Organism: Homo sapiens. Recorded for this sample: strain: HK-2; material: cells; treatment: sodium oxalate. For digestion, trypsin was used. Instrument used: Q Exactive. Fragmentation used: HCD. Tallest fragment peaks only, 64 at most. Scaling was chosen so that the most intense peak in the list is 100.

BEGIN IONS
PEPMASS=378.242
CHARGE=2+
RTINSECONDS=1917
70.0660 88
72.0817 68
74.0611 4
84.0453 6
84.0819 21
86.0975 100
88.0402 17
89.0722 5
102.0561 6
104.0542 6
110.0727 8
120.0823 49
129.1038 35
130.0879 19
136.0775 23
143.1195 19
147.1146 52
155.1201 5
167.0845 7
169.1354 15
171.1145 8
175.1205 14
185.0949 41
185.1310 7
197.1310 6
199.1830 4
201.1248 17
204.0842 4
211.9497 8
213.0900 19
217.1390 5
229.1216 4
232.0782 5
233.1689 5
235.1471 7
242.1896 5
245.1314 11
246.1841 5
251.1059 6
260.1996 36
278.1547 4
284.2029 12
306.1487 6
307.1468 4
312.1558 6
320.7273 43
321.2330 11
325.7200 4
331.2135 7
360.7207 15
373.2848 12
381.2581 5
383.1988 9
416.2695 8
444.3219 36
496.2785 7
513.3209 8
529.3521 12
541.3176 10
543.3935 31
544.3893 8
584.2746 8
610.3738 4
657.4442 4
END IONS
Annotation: 147.1146: y(1) +K | 260.1996: y(2) +L | 373.2848: y(3) +I | 444.3219: y(4) +A | 543.3935: y(5) +V | 320.7273: y(6) 2+ +P | 213.0900: b(2) +DP | 312.1558: b(3) +V | 383.1988: b(4) +A | 496.2785: b(5) +I | 129.1038: y(1)-H2O | 130.0879: y(1)-NH3 | 242.1896: y(2)-H2O | 88.0402: a(1) | 185.0949: a(2) | 143.1195: internal VA-CO | 169.1354: internal PV-CO | 171.1145: internal VA | 185.1310: internal AI | 197.1310: internal PV | 70.0660: Imm-P | 72.0817: Imm-V | 84.0819: Imm-K-NH3 | 86.0975: Imm-L/I
Plausible peptides:
#1 DPVAILK	99%
Mods: none
Elemental formula: C35H62N8O10
Order taken from the database: none